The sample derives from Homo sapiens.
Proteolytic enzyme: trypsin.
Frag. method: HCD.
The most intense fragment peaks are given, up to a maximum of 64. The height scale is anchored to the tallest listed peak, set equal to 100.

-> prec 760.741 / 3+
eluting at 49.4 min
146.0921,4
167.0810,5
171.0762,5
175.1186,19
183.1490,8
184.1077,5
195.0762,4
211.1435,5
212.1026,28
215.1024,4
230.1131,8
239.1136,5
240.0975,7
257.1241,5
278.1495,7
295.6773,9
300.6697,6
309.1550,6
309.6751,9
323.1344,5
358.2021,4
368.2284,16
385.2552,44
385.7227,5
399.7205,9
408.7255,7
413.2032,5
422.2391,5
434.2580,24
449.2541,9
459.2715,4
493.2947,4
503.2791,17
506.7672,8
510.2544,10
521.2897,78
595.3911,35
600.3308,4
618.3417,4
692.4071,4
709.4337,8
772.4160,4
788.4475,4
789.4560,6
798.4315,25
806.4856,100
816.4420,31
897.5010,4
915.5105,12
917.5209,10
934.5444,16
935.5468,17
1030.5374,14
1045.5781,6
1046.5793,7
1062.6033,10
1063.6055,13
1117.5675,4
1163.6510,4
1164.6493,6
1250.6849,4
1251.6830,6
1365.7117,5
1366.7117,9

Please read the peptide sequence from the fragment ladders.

Precursor m/z = 760.741, charge = 3+, neutral mass = 2279.201 Da.

y series, C-terminal residue first, counted from water plus a proton (19.018):
y1 175.1186: +156.1008 = R
y3 385.2552: +210.1366 = maybe L/I + P; order not shown
y5 595.3911: +210.1359 = maybe L/I + P; order not shown
y6 709.4337: +114.0426 = N
y7 806.4856: +97.0519 = P
y8 934.5444: +128.0588 = Q
y9 1062.6033: +128.0589 = Q
y10 1163.6510: +101.0477 = T
y11 1250.6849: +87.0339 = S
y12 1365.7117: +115.0268 = D
What is left from the last y ion to MH+: 914.50 = unidentified residues

Take a proton (1.007) as the start and read the b series from the N-terminus:
b1 434.2580: +433.2507 = E with the terminal +304.21
b2 521.2897: +87.0317 = S
b3 618.3417: +97.0520 = P
b5 816.4420: +198.1003 = maybe P + T; order not shown
b6 915.5105: +99.0685 = V
b7 1030.5374: +115.0269 = D
b8 1117.5675: +87.0301 = S

The steps fix [+304.2071]-ESP[198.1003]VDSTQQPN[210.1359][210.1366]R, where a mass stands for residues that they leave open.

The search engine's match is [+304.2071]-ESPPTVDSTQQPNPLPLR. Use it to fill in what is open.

- PT: calculated 198.100, observed 198.1003
- PL: calculated 210.137, observed 210.1359
- PL: calculated 210.137, observed 210.1366
Calculated mass 2279.208 Da; observed 2279.201 Da.

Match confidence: high
Marked peaks: 175.1186 = y1+ | 385.2552 = y3+ | 595.3911 = y5+ | 709.4337 = y6+ | 806.4856 = y7+ | 934.5444 = y8+ | 1062.6033 = y9+ | 1163.6510 = y10+ | 1250.6849 = y11+ | 1365.7117 = y12+ | 434.2580 = b1+ | 521.2897 = b2+ | 618.3417 = b3+ | 816.4420 = b5+ | 915.5105 = b6+ | 1030.5374 = b7+ | 1117.5675 = b8+ | 368.2284 = y3-NH3+ | 692.4071 = y6-NH3+ | 789.4560 = y7-NH3+ | 917.5209 = y8-NH3+ | 1045.5781 = y9-NH3+ | 503.2791 = b2-H2O+ | 600.3308 = b3-H2O+ | 798.4315 = b5-H2O+ | 897.5010 = b6-H2O+ | 493.2947 = a2+ | 788.4475 = a5+ | 183.1490 = internal-PL-CO | 184.1077 = internal-PN-CO | 211.1435 = internal-PL | 212.1026 = internal-PN | 215.1024 = internal-VD | 230.1131 = internal-TQ | 257.1241 = internal-QQ | 309.1550 = internal-PNP | 413.2032 = internal-PTVD | 422.2391 = internal-PNPL | 510.2544 = internal-PPTVD | 935.5468 = y8+ 13C | 1046.5793 = y9-NH3+ 13C | 1063.6055 = y9+ 13C | 1164.6493 = y10+ 13C | 1251.6830 = y11+ 13C